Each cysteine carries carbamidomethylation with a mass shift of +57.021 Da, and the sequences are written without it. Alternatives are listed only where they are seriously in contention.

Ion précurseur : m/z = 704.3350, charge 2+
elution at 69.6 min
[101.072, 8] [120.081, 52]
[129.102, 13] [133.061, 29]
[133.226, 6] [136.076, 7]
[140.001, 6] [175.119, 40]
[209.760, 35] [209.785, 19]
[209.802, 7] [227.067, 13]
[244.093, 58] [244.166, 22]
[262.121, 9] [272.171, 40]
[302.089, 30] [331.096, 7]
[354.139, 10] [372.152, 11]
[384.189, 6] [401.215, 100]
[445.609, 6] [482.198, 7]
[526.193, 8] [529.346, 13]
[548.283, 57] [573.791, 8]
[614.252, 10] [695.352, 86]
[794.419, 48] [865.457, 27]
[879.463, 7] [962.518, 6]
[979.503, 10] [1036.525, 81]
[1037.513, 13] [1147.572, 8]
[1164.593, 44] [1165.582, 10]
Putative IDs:
1. DQQGNAVFFPER 0.99
Calculated mass: 1406.6579 Da; Share of listed intensity explained: 65%; Bond coverage: 9 of 11; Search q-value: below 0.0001; Species: Liquorilactobacillus hordei; Stretches of unproven order: D1-Q2, P10-E11
Identified fragments: {"Imm-Q": 101.072, "Imm-F": 120.081, "y(1)": 175.119, "b(2)-NH3": 227.067, "b(2)": 244.093, "b(3)-H2O": 354.139, "b(3)": 372.152, "y(3)-NH3": 384.189, "y(3)": 401.215, "b(5)-NH3": 526.193, "y(4)": 548.283, "y(10)-H2O^2": 573.791, "b(6)": 614.252, "y(5)": 695.352, "y(6)": 794.419, "y(7)": 865.457, "y(8)": 979.503, "y(9)": 1036.525}

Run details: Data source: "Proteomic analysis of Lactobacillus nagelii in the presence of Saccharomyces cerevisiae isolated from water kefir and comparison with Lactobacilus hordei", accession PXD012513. Sample conditions: organism: Liquorilactobacillus hordei; strain: TMW 1.1822; material: whole culture cells; treatment: none (single culture); time: 10 hour; medium: water kefir medium. Digestion was done with trypsin. Spectra were recorded on Q Exactive HF using HCD fragmentation.